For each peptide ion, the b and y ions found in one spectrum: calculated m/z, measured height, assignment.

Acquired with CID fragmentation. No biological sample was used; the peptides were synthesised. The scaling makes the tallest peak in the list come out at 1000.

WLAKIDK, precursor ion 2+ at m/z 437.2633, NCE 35
147.113 <73> <y1+>
250.155 <1> <b4++>
252.163 <1> <y4++>
262.140 <38> <y2+>
300.171 <210> <b2+>
306.697 <1> <b5++>
344.224 <8> <y6++>
364.211 <16> <b6++>
371.208 <43> <b3+>
375.224 <59> <y3+>
499.303 <13> <b4+>
503.319 <64> <y4+>
574.356 <1000> <y5+>
612.387 <23> <b5+>
687.440 <204> <y6+>
727.414 <196> <b6+>

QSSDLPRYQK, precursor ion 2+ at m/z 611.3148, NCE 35
216.098 <45> <b2+>
275.171 <43> <y2+>
303.130 <55> <b3+>
346.198 <29> <y5++>
392.701 <9> <b7++>
402.740 <954> <y6++>
418.157 <350> <b4+>
438.235 <75> <y3+>
460.253 <63> <y7++>
474.233 <63> <b8++>
503.769 <209> <y8++>
531.241 <126> <b5+>
538.262 <566> <b9++>
547.285 <417> <y9++>
594.336 <761> <y4+>
628.294 <47> <b6+>
691.389 <799> <y5+>
784.395 <64> <b7+>
804.473 <1000> <y6+>
919.500 <121> <y7+>
947.458 <107> <b8+>
1006.532 <216> <y8+>
1075.517 <301> <b9+>
1093.564 <128> <y9+>

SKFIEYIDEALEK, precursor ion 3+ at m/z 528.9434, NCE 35
182.105 <2> <b3++>
195.123 <2> <y3++>
216.134 <52> <b2+>
230.642 <2> <y4++>
238.647 <1> <b4++>
276.155 <45> <y2+>
295.163 <10> <y5++>
303.168 <45> <b5++>
352.677 <97> <y6++>
363.203 <13> <b3+>
384.700 <80> <b6++>
389.239 <80> <y3+>
409.219 <246> <y7++>
441.242 <484> <b7++>
460.277 <107> <y4+>
476.287 <114> <b4+>
490.750 <158> <y8++>
498.755 <175> <b8++>
555.272 <51> <y9++>
563.277 <62> <b9++>
589.319 <144> <y5+>
598.795 <66> <b10++>
605.329 <149> <b5+>
611.814 <11> <y10++>
655.337 <88> <b11++>
685.348 <52> <y11++>
704.346 <1000> <y6+>
719.859 <132> <b12++>
749.395 <4> <y12++>
768.393 <426> <b6+>
817.430 <104> <y7+>
881.477 <67> <b7+>
980.494 <35> <y8+>
996.504 <8> <b8+>
1109.536 <3> <y9+>
1125.546 <1> <b9+>
1196.583 <5> <b10+>
1309.667 <1> <b11+>

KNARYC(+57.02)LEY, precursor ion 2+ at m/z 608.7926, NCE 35
182.081 <27> <y1+>
243.145 <37> <b2+>
311.124 <13> <y2+>
314.182 <7> <b3+>
317.177 <3> <b5++>
397.192 <22> <b6++>
424.208 <15> <y3+>
453.734 <149> <b7++>
470.283 <47> <b4+>
487.724 <15> <y7++>
518.256 <1000> <b8++>
584.238 <9> <y4+>
633.347 <29> <b5+>
747.302 <8> <y5+>
793.377 <51> <b6+>
903.403 <19> <y6+>
906.461 <142> <b7+>
974.440 <61> <y7+>
1035.504 <62> <b8+>
1088.483 <243> <y8+>

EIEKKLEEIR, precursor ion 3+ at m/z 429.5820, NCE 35
175.119 <47> <y1+>
209.126 <3> <y3++>
243.134 <81> <b2+>
273.648 <4> <y4++>
288.203 <372> <y2+>
314.687 <1> <b5++>
330.190 <190> <y5++>
371.229 <32> <b6++>
372.177 <30> <b3+>
394.237 <187> <y6++>
417.246 <197> <y3+>
458.285 <1000> <y7++>
500.271 <46> <b4+>
522.806 <390> <y8++>
546.288 <229> <y4+>
556.814 <22> <b9++>
579.348 <41> <y9++>
628.366 <71> <b5+>
659.372 <68> <y5+>
741.451 <7> <b6+>
787.467 <33> <y6+>
870.493 <2> <b7+>